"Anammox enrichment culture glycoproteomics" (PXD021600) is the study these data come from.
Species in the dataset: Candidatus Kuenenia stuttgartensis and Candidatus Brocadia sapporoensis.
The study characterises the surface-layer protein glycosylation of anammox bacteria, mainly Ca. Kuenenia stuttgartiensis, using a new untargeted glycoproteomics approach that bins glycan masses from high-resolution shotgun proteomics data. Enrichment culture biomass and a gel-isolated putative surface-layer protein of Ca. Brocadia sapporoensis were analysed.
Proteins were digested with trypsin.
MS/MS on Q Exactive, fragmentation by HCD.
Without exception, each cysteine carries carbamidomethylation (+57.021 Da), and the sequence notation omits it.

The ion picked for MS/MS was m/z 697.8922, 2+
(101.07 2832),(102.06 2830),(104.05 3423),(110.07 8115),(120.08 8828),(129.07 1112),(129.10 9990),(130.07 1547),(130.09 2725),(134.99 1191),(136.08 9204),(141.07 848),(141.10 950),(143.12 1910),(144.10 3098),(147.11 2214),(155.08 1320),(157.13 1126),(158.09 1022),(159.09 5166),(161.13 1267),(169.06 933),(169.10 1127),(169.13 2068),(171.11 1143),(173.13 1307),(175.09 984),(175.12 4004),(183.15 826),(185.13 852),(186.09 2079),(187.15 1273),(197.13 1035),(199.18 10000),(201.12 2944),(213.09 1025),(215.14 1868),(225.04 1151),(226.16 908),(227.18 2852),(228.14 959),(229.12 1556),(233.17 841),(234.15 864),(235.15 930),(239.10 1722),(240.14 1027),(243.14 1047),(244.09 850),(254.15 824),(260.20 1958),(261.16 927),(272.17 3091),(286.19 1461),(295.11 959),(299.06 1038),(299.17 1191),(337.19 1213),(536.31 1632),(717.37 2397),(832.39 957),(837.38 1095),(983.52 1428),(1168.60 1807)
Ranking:
- IIGQGSGFVFEVK[Methyl]: 20%
- IIGQGSGFVFE[Methyl]VK: 10%
Localization is not certain.
Precursor neutral mass: 1393.770 Da
Peak annotations for the leading candidate: immonium Q 101.07; immonium E 102.06; immonium F 120.08; y1-H2O+ 143.12; y1-NH3+ 144.10; y1+ 161.13; a2+ 199.18; b2+ 227.18; y2+ 260.20; internal IGQ 299.17; y4+ 536.31; y9+ 983.52; y11+ 1168.60